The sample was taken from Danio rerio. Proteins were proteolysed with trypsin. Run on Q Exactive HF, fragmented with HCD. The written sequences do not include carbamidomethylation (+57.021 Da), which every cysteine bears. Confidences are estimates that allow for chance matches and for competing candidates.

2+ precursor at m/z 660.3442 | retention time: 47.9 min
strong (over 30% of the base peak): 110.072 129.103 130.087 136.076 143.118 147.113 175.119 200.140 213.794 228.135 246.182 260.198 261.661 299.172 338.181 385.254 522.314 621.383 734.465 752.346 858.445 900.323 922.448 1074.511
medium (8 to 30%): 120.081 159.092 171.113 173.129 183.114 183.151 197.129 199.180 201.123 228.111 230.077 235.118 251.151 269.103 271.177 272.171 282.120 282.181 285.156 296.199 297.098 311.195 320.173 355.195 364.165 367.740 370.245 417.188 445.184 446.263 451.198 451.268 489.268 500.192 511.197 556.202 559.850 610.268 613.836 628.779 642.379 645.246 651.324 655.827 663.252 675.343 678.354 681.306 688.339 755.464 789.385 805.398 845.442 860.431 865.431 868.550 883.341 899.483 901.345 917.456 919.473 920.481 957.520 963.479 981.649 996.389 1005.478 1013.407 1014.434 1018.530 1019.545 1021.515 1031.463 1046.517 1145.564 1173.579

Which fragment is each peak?
y1 +K 147.113, y3 +GC 364.165, y4 +M[Oxidation] 511.197, y5 +V 610.268, y6 +A 681.306, y7 +A 752.346, y8 +L 865.431, y9 +G 922.448, y10 +V 1021.515, b2 +GL 171.113, b3 +G 228.135, b4 +A 299.172, b13 1173.579, y1-H2O 129.103, y1-NH3 130.087, y9-CH4SO 858.445, y10-CH4SO 957.520, a2 143.118, a3 200.140, a4 271.177, internal GAVG 285.156

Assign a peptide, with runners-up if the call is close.
GLGAVGLAAVM[Oxidation]GCK - 0.99

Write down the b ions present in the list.
b2, b3, b4 and b13.

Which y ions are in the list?
y1, y3, y4, y5, y6, y7, y8, y9 and y10.

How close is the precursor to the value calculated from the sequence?
Since the calculated m/z is 660.3441, the error works out to +0.1 ppm.